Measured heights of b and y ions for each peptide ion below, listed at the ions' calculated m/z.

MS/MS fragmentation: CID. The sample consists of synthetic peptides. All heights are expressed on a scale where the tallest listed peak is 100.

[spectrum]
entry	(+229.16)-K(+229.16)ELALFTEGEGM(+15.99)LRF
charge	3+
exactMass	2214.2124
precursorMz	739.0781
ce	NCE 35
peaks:
358.739 / 38% <b2++>
415.281 / 38% <b3++>
450.800 / 75% <b4++>
507.342 / 100% <b5++>
580.876 / 100% <b6++>
631.400 / 38% <b7++>
639.328 / 38% <y5>
695.921 / 88% <b8++>
724.432 / 38% <b9++>
788.953 / 38% <b10++>
817.464 / 25% <b11++>
825.392 / 38% <y7>
890.981 / 25% <b12++>
954.435 / 25% <y8>
1013.676 / 12% <b5>
1055.483 / 25% <y9>
1202.551 / 12% <y10>

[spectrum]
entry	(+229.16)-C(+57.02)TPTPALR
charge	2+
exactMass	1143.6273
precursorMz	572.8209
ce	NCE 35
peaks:
175.119 / 24% <y1>
288.203 / 4% <y2>
359.240 / 4% <y3>
378.224 / 2% <y7++>
390.201 / 43% <b1>
456.293 / 17% <y4>
491.249 / 54% <b2>
557.341 / 20% <y5>
588.301 / 4% <b3>
654.393 / 100% <y6>
689.349 / 67% <b4>
755.441 / 41% <y7>
786.402 / 7% <b5>
857.439 / 52% <b6>
970.523 / 52% <b7>

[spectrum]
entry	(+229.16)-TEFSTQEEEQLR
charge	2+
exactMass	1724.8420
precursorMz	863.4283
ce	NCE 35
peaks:
288.203 / 3% <y2>
331.218 / 25% <b1>
416.262 / 53% <y3>
460.260 / 100% <b2>
545.304 / 81% <y4>
607.329 / 50% <b3>
674.347 / 78% <y5>
694.361 / 44% <b4>
795.409 / 25% <b5>
803.389 / 28% <y6>
923.467 / 56% <b6>
931.448 / 19% <y7>
1032.496 / 41% <y8>
1052.510 / 91% <b7>
1119.528 / 66% <y9>
1181.552 / 81% <b8>
1266.596 / 97% <y10>
1310.595 / 69% <b9>
1395.639 / 44% <y11>
1438.654 / 34% <b10>
1551.738 / 44% <b11>

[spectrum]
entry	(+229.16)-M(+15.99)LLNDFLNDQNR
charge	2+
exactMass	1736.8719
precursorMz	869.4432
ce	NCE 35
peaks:
289.162 / 1% <y2>
377.206 / 8% <b1>
417.220 / 50% <y3>
490.290 / 8% <b2>
511.239 / 1% <y8++>
532.247 / 4% <y4>
603.374 / 8% <b3>
624.802 / 2% <y10++>
646.290 / 10% <y5>
681.344 / 1% <y11++>
717.417 / 4% <b4>
759.374 / 7% <y6>
832.444 / 60% <b5>
906.443 / 100% <y7>
979.512 / 6% <b6>
1021.470 / 9% <y8>
1092.596 / 9% <b7>
1135.513 / 17% <y9>
1206.639 / 5% <b8>
1248.597 / 12% <y10>
1321.666 / 35% <b9>
1361.681 / 15% <y11>
1449.724 / 2% <b10>
1563.767 / 3% <b11>

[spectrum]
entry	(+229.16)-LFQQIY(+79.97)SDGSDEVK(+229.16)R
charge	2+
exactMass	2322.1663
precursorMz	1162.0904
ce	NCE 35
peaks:
343.254 / 3% <b1>
490.323 / 11% <b2>
532.377 / 8% <y2>
567.801 / 1% <y8++>
611.317 / 1% <y9++>
618.381 / 12% <b3>
631.445 / 6% <y3>
732.832 / 2% <y10++>
746.440 / 15% <b4>
760.488 / 51% <y4>
789.374 / 3% <y11++>
859.524 / 24% <b5>
875.515 / 9% <y5>
917.433 / 5% <y13++>
962.547 / 4% <y6>
990.967 / 17% <y14++>
1019.568 / 100% <y7>
1075.035 / 14% <b14++>
1102.554 / 18% <b6>
1134.595 / 26% <y8>
1189.586 / 2% <b7>
1221.627 / 9% <y9>
1304.613 / 68% <b8>
1361.634 / 3% <b9>
1448.666 / 1% <b10>
1464.657 / 12% <y10>
1563.693 / 19% <b11>
1577.741 / 2% <y11>
1692.736 / 4% <b12>
1705.800 / 2% <y12>
1791.804 / 2% <b13>

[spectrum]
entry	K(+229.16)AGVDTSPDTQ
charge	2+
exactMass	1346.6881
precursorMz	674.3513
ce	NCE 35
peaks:
248.124 / 6% <y2>
401.237 / 2% <b6++>
429.302 / 3% <b2>
444.753 / 28% <b7++>
460.204 / 57% <y4>
486.324 / 2% <b3>
547.236 / 13% <y5>
550.793 / 3% <b9++>
585.392 / 14% <b4>
601.317 / 38% <b10++>
648.284 / 11% <y6>
700.419 / 13% <b5>
763.310 / 4% <y7>
801.467 / 14% <b6>
862.379 / 1% <y8>
888.499 / 100% <b7>
919.400 / 3% <y9>
1100.578 / 8% <b9>
1201.626 / 7% <b10>

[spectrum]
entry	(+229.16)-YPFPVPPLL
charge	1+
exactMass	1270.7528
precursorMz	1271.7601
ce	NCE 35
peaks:
393.234 / 8% <b1>
439.292 / 21% <y4>
490.286 / 2% <b2>
635.413 / 4% <y6>
637.355 / 23% <b3>
734.407 / 5% <b4>
782.481 / 1% <y7>
833.476 / 100% <b5>
879.534 / 22% <y8>
930.529 / 2% <b6>
1140.666 / 12% <b8>

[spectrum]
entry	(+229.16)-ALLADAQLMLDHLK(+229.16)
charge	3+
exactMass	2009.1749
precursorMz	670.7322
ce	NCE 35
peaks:
245.184 / 2% <y2++>
301.207 / 7% <b1>
313.713 / 48% <y3++>
371.226 / 11% <y4++>
376.276 / 100% <y1>
414.291 / 12% <b2>
427.768 / 18% <y5++>
489.360 / 98% <y2>
493.289 / 21% <y6++>
527.375 / 27% <b3>
549.831 / 19% <y7++>
598.413 / 22% <b4>
613.860 / 4% <y8++>
626.419 / 83% <y3>
649.379 / 45% <y9++>
706.892 / 6% <y10++>
713.440 / 93% <b5>
741.446 / 79% <y4>
742.411 / 32% <y11++>
761.418 / 86% <b12++>
784.477 / 18% <b6>
798.953 / 15% <y12++>
817.961 / 38% <b13++>
854.530 / 48% <y5>
855.495 / 31% <y13++>
912.535 / 77% <b7>
985.570 / 28% <y6>
1025.619 / 32% <b8>
1098.654 / 8% <y7>
1156.660 / 17% <b9>
1226.713 / 1% <y8>
1269.744 / 12% <b10>
1384.771 / 30% <b11>

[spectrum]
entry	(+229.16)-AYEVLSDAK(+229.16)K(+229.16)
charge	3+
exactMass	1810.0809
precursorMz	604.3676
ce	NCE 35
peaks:
301.207 / 17% <b1>
367.270 / 3% <y2++>
376.276 / 33% <y1>
460.302 / 20% <y4++>
464.271 / 13% <b2>
560.361 / 33% <y6++>
593.313 / 40% <b3>
609.895 / 13% <y7++>
674.416 / 23% <y8++>
692.382 / 23% <b4>
718.414 / 23% <b9++>
733.534 / 7% <y2>
755.948 / 60% <y9++>
804.571 / 13% <y3>
805.466 / 20% <b5>
892.498 / 7% <b6>
919.598 / 3% <y4>
1006.630 / 13% <y5>
1007.525 / 100% <b7>
1078.562 / 3% <b8>

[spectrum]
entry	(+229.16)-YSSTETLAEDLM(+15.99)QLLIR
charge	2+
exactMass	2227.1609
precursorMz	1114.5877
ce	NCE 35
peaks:
797.388 / 5% <b5>
898.436 / 4% <b6>
902.549 / 7% <y7>
1011.520 / 5% <b7>
1017.576 / 4% <y8>
1082.557 / 100% <b8>
1146.619 / 2% <y9>
1211.599 / 4% <b9>
1217.656 / 4% <y10>
1326.626 / 12% <b10>
1431.788 / 4% <y12>

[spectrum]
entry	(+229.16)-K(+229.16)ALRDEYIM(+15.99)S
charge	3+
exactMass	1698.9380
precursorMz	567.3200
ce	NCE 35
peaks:
253.085 / 6% <y2>
294.218 / 3% <b1++>
366.169 / 1% <y3>
386.278 / 1% <b3++>
464.329 / 3% <b4++>
465.205 / 1% <y7++>
521.842 / 49% <b5++>
529.233 / 3% <y4>
557.266 / 1% <y9++>
586.364 / 9% <b6++>
587.428 / 7% <b1>
658.275 / 3% <y5>
667.895 / 60% <b7++>
724.437 / 100% <b8++>
771.549 / 10% <b3>
773.302 / 10% <y6>
797.955 / 13% <b9++>